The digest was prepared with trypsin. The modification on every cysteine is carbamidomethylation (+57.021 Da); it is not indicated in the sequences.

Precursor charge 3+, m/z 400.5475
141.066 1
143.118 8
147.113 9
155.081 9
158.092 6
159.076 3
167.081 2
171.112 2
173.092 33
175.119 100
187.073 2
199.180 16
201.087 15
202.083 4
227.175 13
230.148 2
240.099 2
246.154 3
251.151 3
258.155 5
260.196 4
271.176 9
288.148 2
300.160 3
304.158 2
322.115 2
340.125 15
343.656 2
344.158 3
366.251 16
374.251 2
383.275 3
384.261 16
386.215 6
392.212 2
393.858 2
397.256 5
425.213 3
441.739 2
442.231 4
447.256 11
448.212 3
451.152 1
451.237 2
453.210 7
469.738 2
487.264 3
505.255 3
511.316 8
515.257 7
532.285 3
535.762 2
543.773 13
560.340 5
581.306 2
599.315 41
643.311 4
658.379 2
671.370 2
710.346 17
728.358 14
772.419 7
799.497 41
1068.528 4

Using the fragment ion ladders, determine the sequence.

Precursor m/z = 400.5475, charge = 3+, neutral mass = 1198.621 Da.

From the C-terminus, the y series, with water plus one proton (19.018) as its origin:
y1 175.119: +156.101 = R
y2 246.154: +71.035 = A
y3 374.251: +128.097 = K
y4 511.316: +137.065 = H
y5 658.379: +147.063 = F
y6 772.419: +114.040 = N
Last y ion to MH+: 427.21 = residues left unassigned

b series, N-terminal end first, starting from the mass of a proton (1.007):
b2 171.112: +170.105 = maybe A + V, or G + L/I; order not shown
b3 300.160: +129.048 = E

b 300.160 plus y 772.419 differs from the neutral mass plus two protons by 128.06 = Q

That gives [gap 170.105]EQNFHKAR; these steps do not settle the rest.

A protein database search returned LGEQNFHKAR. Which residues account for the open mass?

170.105: LG, 170.106 by calculation
Total: 1198.621 Da calculated, 1198.621 Da from the precursor.

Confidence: high
Identified fragments: 175.119 = y1; 246.154 = y2; 374.251 = y3; 511.316 = y4; 658.379 = y5; 772.419 = y6; 515.257 = y8 2+; 543.773 = y9 2+; 171.112 = b2; 300.160 = b3; 158.092 = y1-NH3; 442.231 = y7-NH3 2+; 1068.528 = y9-H2O; 143.118 = a2